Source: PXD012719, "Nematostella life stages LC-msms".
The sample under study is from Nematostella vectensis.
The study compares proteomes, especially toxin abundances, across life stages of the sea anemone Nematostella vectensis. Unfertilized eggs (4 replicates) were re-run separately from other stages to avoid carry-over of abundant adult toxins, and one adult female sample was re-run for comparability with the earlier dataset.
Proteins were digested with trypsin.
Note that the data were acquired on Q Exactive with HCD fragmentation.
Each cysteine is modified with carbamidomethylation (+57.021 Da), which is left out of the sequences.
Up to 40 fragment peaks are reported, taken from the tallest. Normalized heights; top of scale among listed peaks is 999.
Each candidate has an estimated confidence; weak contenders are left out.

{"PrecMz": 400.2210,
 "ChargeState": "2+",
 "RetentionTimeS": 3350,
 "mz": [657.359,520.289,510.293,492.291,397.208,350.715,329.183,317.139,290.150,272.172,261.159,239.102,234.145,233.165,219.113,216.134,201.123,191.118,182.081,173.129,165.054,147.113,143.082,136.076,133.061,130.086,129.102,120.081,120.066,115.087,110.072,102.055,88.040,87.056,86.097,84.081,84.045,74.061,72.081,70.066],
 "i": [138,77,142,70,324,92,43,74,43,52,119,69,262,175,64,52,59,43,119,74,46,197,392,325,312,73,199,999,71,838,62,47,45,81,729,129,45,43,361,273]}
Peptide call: AAFLYSK
Match probability: 0.99
Mods: none | Chemical formula: C39H58N8O10 | Theoretical neutral mass: 798.4276 Da | Share of listed intensity explained: 72% | Bonds covered: 5 of 6 | Observed mass: 798.427 Da
Peak identities: 84.08 -> immonium K-NH3, 86.10 -> immonium L/I, 115.09 -> a2, 120.08 -> immonium F, 129.10 -> y1-H2O, 130.09 -> y1-NH3, 136.08 -> immonium Y, 143.08 -> b2, 147.11 -> y1, 191.12 -> internal AF-CO, 216.13 -> y2-H2O, 219.11 -> internal AF, 233.17 -> internal FL-CO, 234.15 -> y2, 261.16 -> internal FL, 290.15 -> b3, 329.18 -> y5^2, 397.21 -> y3, 510.29 -> y4, 657.36 -> y5